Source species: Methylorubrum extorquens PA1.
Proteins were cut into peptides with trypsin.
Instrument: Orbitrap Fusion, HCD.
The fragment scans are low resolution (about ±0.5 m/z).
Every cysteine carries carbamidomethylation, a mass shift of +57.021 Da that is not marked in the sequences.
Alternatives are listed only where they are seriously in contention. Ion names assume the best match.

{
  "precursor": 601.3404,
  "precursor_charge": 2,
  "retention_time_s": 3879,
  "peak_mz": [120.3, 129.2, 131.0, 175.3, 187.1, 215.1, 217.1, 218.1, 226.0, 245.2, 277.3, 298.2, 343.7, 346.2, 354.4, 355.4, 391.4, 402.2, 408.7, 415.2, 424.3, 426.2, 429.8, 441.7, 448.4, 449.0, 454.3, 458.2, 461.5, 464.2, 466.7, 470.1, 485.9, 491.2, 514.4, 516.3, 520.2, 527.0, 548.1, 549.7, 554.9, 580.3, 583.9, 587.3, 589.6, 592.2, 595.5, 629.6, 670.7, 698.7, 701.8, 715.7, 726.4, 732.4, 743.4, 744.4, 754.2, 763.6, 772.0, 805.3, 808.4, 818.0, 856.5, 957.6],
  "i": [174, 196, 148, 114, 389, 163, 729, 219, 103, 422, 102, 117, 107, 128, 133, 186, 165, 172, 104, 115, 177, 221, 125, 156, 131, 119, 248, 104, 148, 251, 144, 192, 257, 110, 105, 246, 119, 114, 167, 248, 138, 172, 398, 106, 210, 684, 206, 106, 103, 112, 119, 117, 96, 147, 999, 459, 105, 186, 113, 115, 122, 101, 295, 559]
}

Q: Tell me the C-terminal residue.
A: Arginine (R)

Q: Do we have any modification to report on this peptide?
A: No, there is none to report.

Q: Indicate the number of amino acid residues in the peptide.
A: Peptide length = 11 residues.

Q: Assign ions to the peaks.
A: 175.3 = y1 | 402.2 = y4 | 516.3 = y5 | 743.4 = y7 | 856.5 = y8 | 957.6 = y9 | 245.2 = b2 | 346.2 = b3 | 726.4 = y7-NH3 | 217.1 = a2 | 592.2 = prec-H2O^2+ | 744.4 = y7 M+1

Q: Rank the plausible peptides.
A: {"MLTLNLNGVAR": "secure, 99%"}

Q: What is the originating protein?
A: (2Fe-2S)-binding protein (KEC54_04565, A0AAX3WJJ8), residues 1 to 11; number of other genes with the same peptide: 1.

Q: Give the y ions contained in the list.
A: y1, y4, y5, y7, y8 and y9.